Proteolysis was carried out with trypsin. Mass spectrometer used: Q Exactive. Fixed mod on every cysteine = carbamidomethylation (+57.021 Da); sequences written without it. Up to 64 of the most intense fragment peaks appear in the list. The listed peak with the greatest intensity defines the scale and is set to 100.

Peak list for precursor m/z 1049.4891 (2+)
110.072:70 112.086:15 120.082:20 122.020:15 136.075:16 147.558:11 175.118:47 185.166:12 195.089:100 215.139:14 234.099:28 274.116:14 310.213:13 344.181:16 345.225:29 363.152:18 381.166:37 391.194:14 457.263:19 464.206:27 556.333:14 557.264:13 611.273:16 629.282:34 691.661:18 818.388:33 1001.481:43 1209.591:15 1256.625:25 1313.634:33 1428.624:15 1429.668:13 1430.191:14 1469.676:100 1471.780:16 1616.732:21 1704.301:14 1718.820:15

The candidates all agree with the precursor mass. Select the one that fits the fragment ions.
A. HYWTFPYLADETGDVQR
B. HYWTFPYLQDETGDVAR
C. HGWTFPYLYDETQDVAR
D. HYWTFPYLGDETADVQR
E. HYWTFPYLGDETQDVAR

C, which is HGWTFPYLYDETQDVAR.

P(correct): 0.99
Ion assignments: 110.072 (H immonium), 112.086 (R-NH3 immonium), 120.082 (F immonium), 136.075 (Y immonium), 175.118 (y1), 195.089 (b2), 345.225 (y3), 363.152 (b3-H2O), 381.166 (b3), 464.206 (b4-H2O), 611.273 (b5-H2O), 629.282 (b5), 818.388 (y7), 1209.591 (y10), 1469.676 (y12), 1616.732 (y13)